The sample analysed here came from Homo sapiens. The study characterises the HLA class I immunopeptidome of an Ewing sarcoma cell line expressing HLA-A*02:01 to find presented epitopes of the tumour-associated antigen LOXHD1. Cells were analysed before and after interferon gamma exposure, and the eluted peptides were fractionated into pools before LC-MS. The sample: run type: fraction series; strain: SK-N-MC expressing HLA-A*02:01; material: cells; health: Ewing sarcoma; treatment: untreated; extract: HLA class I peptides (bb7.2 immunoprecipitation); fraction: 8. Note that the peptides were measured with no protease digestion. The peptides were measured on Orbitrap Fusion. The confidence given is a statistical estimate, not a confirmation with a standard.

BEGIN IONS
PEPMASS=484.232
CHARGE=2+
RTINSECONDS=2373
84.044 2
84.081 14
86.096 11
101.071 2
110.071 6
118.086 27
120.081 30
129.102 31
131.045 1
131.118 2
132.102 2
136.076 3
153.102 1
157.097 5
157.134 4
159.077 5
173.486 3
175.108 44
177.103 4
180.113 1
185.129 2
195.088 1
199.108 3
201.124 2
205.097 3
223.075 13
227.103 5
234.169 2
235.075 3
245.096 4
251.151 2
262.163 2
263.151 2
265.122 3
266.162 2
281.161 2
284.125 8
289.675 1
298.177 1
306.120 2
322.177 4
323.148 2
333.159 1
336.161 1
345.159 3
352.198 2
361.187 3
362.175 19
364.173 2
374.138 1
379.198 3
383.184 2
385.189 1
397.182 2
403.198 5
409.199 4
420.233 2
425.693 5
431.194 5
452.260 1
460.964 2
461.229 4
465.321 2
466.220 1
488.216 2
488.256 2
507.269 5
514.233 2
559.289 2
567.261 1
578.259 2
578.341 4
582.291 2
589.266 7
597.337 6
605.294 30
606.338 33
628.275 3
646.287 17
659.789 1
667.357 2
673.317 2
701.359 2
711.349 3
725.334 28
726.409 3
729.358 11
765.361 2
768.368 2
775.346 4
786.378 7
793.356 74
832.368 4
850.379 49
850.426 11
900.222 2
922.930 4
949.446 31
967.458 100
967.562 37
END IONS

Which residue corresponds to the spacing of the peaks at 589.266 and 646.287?
With a residue mass of 57.021, glycine (G) matches the gap of 57.021.

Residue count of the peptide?
Residues: 9.

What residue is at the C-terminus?
Valine (V)

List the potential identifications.
KSM[Oxidation]PEGFGV [very strong]

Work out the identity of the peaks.
y1 +V	118.086
y2 +G	175.108
y3 +F	322.177
y4 +G	379.198
y6 +PE	605.294
b5	589.266
b6 +G	646.287
b7 +F	793.356
b7^2	397.182
b8 +G	850.379
b8^2	425.693
y2-18	157.097
y4-18	361.187
b2-17	199.108
b3-18	345.159
b6-64	582.291
b6-18	628.275
b7-64	729.358
b7-18	775.346
b8-64	786.378
b8-18	832.368
a7	765.361
parent	967.458
int(PEG)	284.125
int(M[Oxidation]PE)	374.138
int(PEGF)	431.194
int(PEGFG)	488.216
Imm-E-18	84.044
Imm-K-17	84.081
Imm-F	120.081
Likely also present: AIQHGVPM[Oxidation]V (2+, m/z 484.26): b2 185.129, y2 265.122, y3 362.175, b5 507.269, b6 606.338, b8 850.426